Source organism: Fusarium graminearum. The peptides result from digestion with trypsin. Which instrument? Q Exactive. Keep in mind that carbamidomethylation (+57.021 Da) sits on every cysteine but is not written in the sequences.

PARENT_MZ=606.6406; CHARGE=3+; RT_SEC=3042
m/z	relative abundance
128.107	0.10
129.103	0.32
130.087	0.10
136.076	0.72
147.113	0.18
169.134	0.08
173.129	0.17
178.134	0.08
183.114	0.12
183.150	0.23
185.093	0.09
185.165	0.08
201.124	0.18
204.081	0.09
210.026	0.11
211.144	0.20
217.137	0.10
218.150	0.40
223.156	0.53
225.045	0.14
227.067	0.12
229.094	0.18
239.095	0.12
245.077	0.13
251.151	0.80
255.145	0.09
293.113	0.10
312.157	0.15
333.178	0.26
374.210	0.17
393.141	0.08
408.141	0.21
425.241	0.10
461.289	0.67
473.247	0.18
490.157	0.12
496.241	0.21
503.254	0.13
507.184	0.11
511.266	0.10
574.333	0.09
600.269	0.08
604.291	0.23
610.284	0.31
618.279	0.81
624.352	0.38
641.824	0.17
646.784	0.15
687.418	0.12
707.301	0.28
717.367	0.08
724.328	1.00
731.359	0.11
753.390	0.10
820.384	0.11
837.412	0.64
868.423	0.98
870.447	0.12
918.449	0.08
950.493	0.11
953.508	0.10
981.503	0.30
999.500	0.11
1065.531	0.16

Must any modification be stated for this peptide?
No, there is none to report.

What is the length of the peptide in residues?
A total of 15 residues.

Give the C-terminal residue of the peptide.
K, lysine.

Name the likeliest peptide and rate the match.
HIPLYEDLLNNYDAK
ID confidence: high, 99%

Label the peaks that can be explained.
147.113 y1; 218.150 y2; 333.178 y3; 496.241 y4; 610.284 y5; 724.328 y6; 837.412 y7; 950.493 y8; 1065.531 y9; 251.151 b2; 461.289 b4; 624.352 b5; 753.390 b6; 868.423 b7; 981.503 b8; 129.103 y1-H2O; 130.087 y1-NH3; 201.124 y2-NH3; 707.301 y6-NH3; 820.384 y7-NH3; 223.156 a2; 953.508 a8; 183.150 internal IP-CO; 211.144 internal IP; 227.067 internal ED-H2O; 229.094 internal NN; 245.077 internal ED; 293.113 internal YE; 374.210 internal PLY; 393.141 internal NYD; 408.141 internal YED; 503.254 internal PLYE; 507.184 internal NNYD; 618.279 internal PLYED; 731.359 internal PLYEDL; 136.076 Y immonium
Likely co-fragmented peptide: LMSNPDLMSNLMSNPR [z=3] - 473.247 y4; 604.291 y5; 717.367 y6; 918.449 y8